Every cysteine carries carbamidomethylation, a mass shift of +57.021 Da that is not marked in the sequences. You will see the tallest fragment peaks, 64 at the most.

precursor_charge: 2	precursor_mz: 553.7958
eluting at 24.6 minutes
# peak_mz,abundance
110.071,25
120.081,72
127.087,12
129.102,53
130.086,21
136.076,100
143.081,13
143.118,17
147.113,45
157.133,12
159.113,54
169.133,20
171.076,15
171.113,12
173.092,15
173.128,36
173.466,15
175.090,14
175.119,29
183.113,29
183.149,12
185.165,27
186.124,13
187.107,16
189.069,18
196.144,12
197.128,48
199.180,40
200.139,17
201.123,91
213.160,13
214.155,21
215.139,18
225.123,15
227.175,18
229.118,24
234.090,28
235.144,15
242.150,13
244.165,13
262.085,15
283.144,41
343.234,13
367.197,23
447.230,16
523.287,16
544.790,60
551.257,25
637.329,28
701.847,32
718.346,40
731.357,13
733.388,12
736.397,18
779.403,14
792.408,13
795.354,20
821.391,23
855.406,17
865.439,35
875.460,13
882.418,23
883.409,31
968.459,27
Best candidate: QLEVNGVGYK
Probability correct: 99%
Modifications: none | Calculated mass: 1105.5768 Da | Matched intensity: 28% | Backbone bonds with an ion: 6 of 9 | Precursor neutral mass: 1105.577 Da | Order not shown by the fragments: Q1-L2, G6-V7, G8-Y9
Identified fragments: 147.113: y(1)+ +K | 367.197: y(3)+ +GY | 523.287: y(5)+ +GV | 637.329: y(6)+ +N | 736.397: y(7)+ +V | 865.439: y(8)+ +E | 242.150: b(2)+ +QL | 129.102: y(1)-H2O+ | 130.086: y(1)-NH3+ | 225.123: b(2)-NH3+ | 779.403: b(8)-H2O+ | 214.155: a(2)+ | 544.790: precursor-H2O++ | 136.076: immonium Y

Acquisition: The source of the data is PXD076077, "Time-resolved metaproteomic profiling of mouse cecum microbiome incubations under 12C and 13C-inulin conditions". Mouse cecal microbial communities were incubated anaerobically in diluted medium with inulin, either unlabeled or uniformly 13C-labeled, to trace substrate assimilation into proteins by proteomic stable isotope probing. Samples were taken over a 24-hour time course (0–24 h) with biological replicates and analysed by label-free metaproteomics. Cleavage enzyme: trypsin. Mass spectrometer Orbitrap Fusion, fragmentation HCD.